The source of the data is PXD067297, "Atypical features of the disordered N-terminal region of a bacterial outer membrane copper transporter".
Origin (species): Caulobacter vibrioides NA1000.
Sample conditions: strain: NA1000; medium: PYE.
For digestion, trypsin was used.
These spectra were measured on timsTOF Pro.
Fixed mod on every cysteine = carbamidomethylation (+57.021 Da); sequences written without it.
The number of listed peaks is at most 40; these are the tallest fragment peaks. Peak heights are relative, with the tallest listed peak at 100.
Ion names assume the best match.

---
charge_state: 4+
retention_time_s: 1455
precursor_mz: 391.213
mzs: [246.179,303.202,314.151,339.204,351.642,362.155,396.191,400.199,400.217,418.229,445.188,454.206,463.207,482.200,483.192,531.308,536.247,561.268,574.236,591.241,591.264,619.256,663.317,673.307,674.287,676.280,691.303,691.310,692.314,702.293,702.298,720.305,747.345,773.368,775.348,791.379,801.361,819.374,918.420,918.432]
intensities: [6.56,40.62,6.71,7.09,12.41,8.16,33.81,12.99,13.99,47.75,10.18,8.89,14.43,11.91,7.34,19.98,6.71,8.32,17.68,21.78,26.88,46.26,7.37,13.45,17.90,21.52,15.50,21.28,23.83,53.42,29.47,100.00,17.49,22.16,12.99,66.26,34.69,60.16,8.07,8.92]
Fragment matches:
246.179  y(2)
303.202  y(3)
418.229  y(4)
531.308  y(5)
482.200  b(5)
619.256  b(6)
720.305  b(7)
819.374  b(8)
918.432  b(9)
400.217  y(4)-H2O
702.293  b(7)-H2O
801.361  b(8)-H2O
454.206  a(5)
591.264  a(6)
692.314  a(7)
791.379  a(8)
362.155  internal SHH
463.207  internal SHHT
Rank 1: GAESHHTVVLIDGVK (prob. 99%)
Modified residues: none
Backbone bonds with an ion: 9 of 14
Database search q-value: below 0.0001
Residues whose order the peaks leave open: G1-H5, V14-K15